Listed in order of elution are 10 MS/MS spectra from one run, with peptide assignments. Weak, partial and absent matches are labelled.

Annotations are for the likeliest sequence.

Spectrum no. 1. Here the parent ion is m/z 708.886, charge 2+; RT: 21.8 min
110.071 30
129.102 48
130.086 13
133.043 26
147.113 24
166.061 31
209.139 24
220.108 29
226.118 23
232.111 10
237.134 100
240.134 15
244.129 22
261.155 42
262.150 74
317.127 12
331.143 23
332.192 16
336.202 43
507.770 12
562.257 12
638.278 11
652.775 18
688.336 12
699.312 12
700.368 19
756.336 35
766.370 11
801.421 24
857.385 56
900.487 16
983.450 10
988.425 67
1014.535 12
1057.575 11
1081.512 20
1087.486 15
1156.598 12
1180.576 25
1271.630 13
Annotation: 147.113: y1 +K; 261.155: y2 +N; 332.192: y3 +A; 688.336: b7; 801.421: b8 +L; 900.487: b9 +V; 1014.535: b10 +N; 507.770: b10++; 1156.598: b12 +AA; 129.102: y1-H2O; 130.086: y1-NH3; 244.129: y2-NH3; 700.368: precursor-NH3++
Best hit: SRANTASLVNAANK (fairly confident, 90%)
Calculated monoisotopic mass: 1415.7481 Da
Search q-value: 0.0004
Taxon: Sparus aurata
Measured neutral mass: 1415.757 Da
Termini: one end was not made by the enzyme

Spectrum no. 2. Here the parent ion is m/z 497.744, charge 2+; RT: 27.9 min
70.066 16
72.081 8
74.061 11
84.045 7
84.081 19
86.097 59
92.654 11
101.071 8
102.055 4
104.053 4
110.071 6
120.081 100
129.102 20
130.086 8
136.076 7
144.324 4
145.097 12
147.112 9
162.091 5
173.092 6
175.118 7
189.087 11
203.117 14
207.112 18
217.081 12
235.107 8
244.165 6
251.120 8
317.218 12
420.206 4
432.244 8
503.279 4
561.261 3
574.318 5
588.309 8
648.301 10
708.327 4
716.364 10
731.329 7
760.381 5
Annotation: 147.112: y1 +K; 317.218: y3 +GI; 432.244: y4 +N[Deamidated]; 503.279: y5 +A; 574.318: y6 +A; 760.381: y8 +DA; 235.107: b2 +FS; 129.102: y1-H2O; 130.086: y1-NH3; 207.112: a2; 84.081: Imm-K-NH3; 86.097: Imm-L/I; 120.081: Imm-F
Best hit: FSDAAAN[Deamidated]GIK (confident, 99%)
Calculated monoisotopic mass: 993.4767 Da
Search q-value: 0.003
Taxon: Sparus aurata
Measured neutral mass: 993.473 Da

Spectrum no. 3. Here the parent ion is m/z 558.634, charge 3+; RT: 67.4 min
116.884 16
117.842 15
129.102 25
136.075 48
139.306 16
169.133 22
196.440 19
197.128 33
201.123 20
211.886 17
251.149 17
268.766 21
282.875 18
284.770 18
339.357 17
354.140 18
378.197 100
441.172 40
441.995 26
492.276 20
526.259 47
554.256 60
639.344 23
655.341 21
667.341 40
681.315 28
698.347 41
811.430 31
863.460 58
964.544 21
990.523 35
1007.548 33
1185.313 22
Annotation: 378.197: y4; 698.347: y6 +YR[Deamidated]; 811.430: y7 +L; 1007.548: y9 +PV; 201.123: b2 +LS; 554.256: b5 +TDH; 667.341: b6 +I; 863.460: b8 +PV; 129.102: y1-H2O; 681.315: y6-NH3; 990.523: y9-NH3; 526.259: a5; 639.344: a6; 169.133: int PV-CO; 197.128: int PV; 251.149: int HI; 354.140: int TDH; 441.172: int STDH; 136.075: Imm-Y
Best hit: LSTDHIPVLYR[Deamidated]SSGK (tentative, 40%)
Measured neutral mass: 1672.880 Da

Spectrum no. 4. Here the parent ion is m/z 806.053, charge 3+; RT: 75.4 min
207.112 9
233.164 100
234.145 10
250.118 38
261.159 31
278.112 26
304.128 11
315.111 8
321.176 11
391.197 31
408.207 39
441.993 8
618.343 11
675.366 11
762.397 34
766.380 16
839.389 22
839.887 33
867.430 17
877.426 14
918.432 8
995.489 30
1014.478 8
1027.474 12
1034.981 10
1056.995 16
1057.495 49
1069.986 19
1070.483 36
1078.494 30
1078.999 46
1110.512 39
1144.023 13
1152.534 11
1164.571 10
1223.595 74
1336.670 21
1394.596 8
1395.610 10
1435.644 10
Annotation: 234.145: y2 +SK; 321.176: y3 +S; 408.207: y4 +S; 618.343: y6 +PI; 675.366: y7 +G; 762.397: y8 +S; 877.426: y9 +D; 839.389: y16++; 1034.981: y19++ +SFR[Deamidated]; 1078.494: y20++ +S; 261.159: b2 +IF; 1069.986: y20-NH3++; 233.164: a2; 839.887: y16++ M+1; 1070.483: y20-NH3++ M+1; 1078.999: y20++ M+1
Best hit: IFSSFR[Deamidated]SRPAEEMDSGPISSSK (tentative, 40%)
Measured neutral mass: 2415.137 Da

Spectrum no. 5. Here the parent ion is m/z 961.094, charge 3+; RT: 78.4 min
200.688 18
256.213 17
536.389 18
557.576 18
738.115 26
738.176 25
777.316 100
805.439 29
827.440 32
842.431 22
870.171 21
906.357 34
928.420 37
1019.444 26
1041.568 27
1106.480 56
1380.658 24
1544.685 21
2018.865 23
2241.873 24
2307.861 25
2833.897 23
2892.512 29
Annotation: 777.316: y6; 906.357: y7 +E; 1019.444: y8 +L; 1106.480: y9 +S
Best hit: AGSVSC[Carbamidomethyl]EASLN[Deamidated]GQSPVTQSLEPERC[Carbamidomethyl]SE via the M+1 peak (tentative, 50%)
Measured neutral mass: 2880.260 Da (M+1 peak)

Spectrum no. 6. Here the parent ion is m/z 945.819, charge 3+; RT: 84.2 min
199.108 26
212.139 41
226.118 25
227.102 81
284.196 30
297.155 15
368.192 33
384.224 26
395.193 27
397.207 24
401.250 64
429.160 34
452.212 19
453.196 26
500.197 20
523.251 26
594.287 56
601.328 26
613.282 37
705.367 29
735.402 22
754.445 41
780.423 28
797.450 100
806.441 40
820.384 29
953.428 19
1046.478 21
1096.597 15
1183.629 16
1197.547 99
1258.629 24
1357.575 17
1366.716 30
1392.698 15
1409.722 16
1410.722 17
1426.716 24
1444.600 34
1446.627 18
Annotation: 401.250: y3 +PR[Deamidated]K; 601.328: y5 +AE; 797.450: y7 +PV; 1096.597: y10 +DAL; 1183.629: y11 +S; 1409.722: y13 +PE; 705.367: y13++; 735.402: b7; 806.441: b8 +A; 1258.629: b12; 1426.716: b14 +PA; 384.224: y3-NH3; 780.423: y7-NH3; 1392.698: y13-NH3; 297.155: int PQA; 368.192: int PQAA; 395.193: int APEP; 397.207: int DALP; 429.160: int PESD; 452.212: int PEPQ; 453.196: int PEPE; 500.197: int PESDA; 523.251: int PEPQA; 594.287: int PEPQAA; 613.282: int PESDAL; 1410.722: y13 M+1
Best hit: IVPEPQAAPEPEPAPESDALPVAEPR[Deamidated]K (tentative, 40%)
Measured neutral mass: 2834.435 Da

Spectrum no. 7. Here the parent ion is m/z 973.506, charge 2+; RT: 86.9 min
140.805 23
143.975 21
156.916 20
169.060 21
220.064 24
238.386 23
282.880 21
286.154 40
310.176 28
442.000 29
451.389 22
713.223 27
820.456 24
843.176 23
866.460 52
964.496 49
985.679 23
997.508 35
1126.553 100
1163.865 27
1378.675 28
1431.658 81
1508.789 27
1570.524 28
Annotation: 310.176: y2 +YK; 820.456: y7; 866.460: y15++; 997.508: b9; 1126.553: b10 +E; 1508.789: b14; 1378.675: b13-NH3; 964.496: precursor-H2O++
Best hit: VN[Deamidated]GRPLEMVEPATLQYK (fairly confident, 90%)
Calculated monoisotopic mass: 1944.9979 Da
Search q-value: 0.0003
Taxon: Sparus aurata
Measured neutral mass: 1944.997 Da

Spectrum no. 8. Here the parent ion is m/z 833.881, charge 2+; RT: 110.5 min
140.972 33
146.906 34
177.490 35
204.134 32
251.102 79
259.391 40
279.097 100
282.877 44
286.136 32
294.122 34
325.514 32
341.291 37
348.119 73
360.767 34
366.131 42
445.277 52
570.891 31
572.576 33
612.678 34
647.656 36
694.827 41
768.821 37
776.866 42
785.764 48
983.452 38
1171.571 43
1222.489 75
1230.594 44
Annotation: 204.134: y2 +GK; 445.277: y4 +LQ; 1230.594: y11; 279.097: b2 +DY; 366.131: b3 +S; 1222.489: b11; 348.119: b3-H2O; 251.102: a2
Best hit: DYSAYEATIADLQGK + a sodium ion in place of a proton (+21.982 Da) (site open) (tentative, 40%)
Measured neutral mass: 1665.747 Da

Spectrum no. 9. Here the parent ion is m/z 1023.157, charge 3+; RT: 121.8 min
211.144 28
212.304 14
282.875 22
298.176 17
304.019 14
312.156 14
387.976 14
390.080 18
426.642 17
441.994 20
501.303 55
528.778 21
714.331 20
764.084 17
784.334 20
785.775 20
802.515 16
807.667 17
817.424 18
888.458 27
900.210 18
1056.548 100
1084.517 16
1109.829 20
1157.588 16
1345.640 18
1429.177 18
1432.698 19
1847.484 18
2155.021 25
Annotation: 501.303: y4; 817.424: y7 +GMQ; 888.458: y8 +A; 1056.548: y10 +PA; 528.778: y10++; 1157.588: y11 +T; 1432.698: y14 +SST; 1429.177: y28++; 211.144: b2 +PL; 298.176: b3 +S; 714.331: b7
Best hit: PLSTDEALDSLSAGFMSSTTPAAGMQPEKK (fairly confident, 90%)
Calculated monoisotopic mass: 3066.4526 Da
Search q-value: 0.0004
Taxon: Sparus aurata
Measured neutral mass: 3066.449 Da

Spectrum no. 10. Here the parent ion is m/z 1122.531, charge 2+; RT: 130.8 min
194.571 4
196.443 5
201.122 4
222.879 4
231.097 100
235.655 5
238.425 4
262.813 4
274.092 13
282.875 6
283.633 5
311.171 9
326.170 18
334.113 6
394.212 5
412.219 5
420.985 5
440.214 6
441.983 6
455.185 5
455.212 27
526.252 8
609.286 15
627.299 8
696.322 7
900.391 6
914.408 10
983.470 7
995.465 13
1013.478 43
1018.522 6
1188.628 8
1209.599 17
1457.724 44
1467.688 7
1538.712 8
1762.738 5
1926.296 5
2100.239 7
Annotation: 231.097: y2 +PD; 914.408: b9; 1013.478: b10 +V; 1209.599: b12 +PV; 1467.688: b14 +EE; 1538.712: b15 +A; 995.465: b10-H2O; 326.170: int PVE; 455.212: int PVEE; 526.252: int PVEEA; 627.299: int PVEEAT
Best hit: LGLGIDDDDVPVEEATSTSVPD (fairly confident, 90%)
Calculated monoisotopic mass: 2243.0329 Da
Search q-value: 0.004
Measured neutral mass: 2243.047 Da
Termini: one end was not made by the enzyme

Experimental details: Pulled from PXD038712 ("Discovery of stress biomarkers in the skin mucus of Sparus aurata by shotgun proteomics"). The biological source of the sample is Sparus aurata. The sample: material: skin mucus; treatment: hypoxia. Proteolytic enzyme: trypsin. Mass spectrometer: Q Exactive.